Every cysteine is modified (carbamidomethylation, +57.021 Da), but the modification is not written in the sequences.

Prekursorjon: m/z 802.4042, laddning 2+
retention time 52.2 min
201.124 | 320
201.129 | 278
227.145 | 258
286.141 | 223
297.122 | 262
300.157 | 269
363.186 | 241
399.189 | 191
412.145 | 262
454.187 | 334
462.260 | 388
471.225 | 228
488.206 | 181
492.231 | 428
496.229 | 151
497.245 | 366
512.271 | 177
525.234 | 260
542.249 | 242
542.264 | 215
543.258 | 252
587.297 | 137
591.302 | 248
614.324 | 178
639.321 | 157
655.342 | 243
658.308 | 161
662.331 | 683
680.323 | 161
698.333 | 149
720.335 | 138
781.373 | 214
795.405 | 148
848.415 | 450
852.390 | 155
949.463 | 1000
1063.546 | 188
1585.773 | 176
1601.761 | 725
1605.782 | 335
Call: DLANGAITWAEVESK (0.99)
Modified residues: none
Chemical formula: C70H110N18O25
Intensity explained: 45%
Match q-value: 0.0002
Neutral mass: 1602.794 Da
Marked peaks: 949.463 = y(8) | 662.331 = y(6) | 848.415 = y(7) | 462.260 = y(4) | 454.187 = b(5)-NH3 | 201.124 = a(2) | 300.157 = b(3) | 525.234 = b(6)-NH3 | 591.302 = y(5) | 655.342 = b(7) | 363.186 = y(3) | 471.225 = b(5) | 542.264 = b(6) | 587.297 = y(11)-NH3²⁺

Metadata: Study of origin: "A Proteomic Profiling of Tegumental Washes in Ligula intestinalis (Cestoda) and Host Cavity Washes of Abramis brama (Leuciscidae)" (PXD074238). The sample: extract: PBS wash with protease inhibitors. Digested with trypsin. MS/MS acquired on timsTOF Pro.